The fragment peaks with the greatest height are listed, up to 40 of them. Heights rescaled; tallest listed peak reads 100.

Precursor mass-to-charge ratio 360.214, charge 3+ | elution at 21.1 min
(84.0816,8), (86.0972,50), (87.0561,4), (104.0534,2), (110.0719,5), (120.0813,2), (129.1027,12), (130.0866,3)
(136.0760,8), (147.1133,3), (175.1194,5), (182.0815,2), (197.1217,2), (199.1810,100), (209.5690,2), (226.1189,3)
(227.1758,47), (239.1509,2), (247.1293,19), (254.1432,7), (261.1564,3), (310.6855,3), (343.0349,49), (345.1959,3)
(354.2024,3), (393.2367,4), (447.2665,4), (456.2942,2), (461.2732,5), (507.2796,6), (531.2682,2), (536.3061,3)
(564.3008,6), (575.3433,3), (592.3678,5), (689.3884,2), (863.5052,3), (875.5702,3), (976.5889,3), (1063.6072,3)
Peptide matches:
#1 SRKSLLFDL | 0.85
Formula: C49H83N13O14
Theoretical neutral mass: 1077.6182 Da
From protein: Transient receptor potential cation channel subfamily M member 5 (TRPM5, Q9NZQ8)
Location: 423-431
Explained peaks: 84.0816 [imm(K-NH3)]; 86.0972 [imm(L/I)]; 120.0813 [imm(F)]; 247.1293 [y_2]; 507.2796 [y_4]; 689.3884 [y_6-H2O]

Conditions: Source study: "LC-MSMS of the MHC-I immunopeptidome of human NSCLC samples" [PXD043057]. The specimen is from Homo sapiens. Recorded for this sample: material: lung tumor tissue; clinical group: non-small cell lung carcinoma; extract: MHC class I immunoprecipitation (W6/32), eluted peptides. Which protease was used? None; the peptides were measured undigested. Instrument | orbitrap.